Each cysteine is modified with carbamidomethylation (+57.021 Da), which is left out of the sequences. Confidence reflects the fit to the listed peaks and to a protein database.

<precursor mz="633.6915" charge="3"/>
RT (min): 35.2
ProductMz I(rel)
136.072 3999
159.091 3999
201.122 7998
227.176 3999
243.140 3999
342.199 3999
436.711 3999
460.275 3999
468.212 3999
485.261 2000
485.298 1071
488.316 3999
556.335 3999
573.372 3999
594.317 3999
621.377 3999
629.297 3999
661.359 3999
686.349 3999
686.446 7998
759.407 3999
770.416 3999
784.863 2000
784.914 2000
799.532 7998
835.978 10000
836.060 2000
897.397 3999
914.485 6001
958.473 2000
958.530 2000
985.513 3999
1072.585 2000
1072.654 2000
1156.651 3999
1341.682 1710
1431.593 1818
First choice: DILENKNSWLILEALK
Probability correct: 90%
Alternatives: none close
Formula: C87H143N21O26
Intensity explained: 43%
Bonds covered: 7 of 15
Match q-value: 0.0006
Observed mass: 1898.053 Da
Order taken from the database: D1-I2, E4-N7, S8-W9, A14-K16
Assignments:
* 159.09 = W immonium
* 201.12 = a2
* 227.18 = internal-IL
* 342.20 = b3
* 460.28 = y4
* 556.34 = y5-NH3
* 686.45 = y6
* 770.42 = y13-H2O++
* 784.91 = b13++
* 799.53 = y7
* 835.98 = y14++
* 1072.65 = y9

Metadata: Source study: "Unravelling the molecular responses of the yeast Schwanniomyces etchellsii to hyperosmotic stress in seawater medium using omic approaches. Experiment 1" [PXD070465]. The sample: organism: Schwanniomyces etchellsii; strain: CECT 11406; material: yeast cells. The digest was prepared with trypsin. The instrument used was TripleTOF 6600+.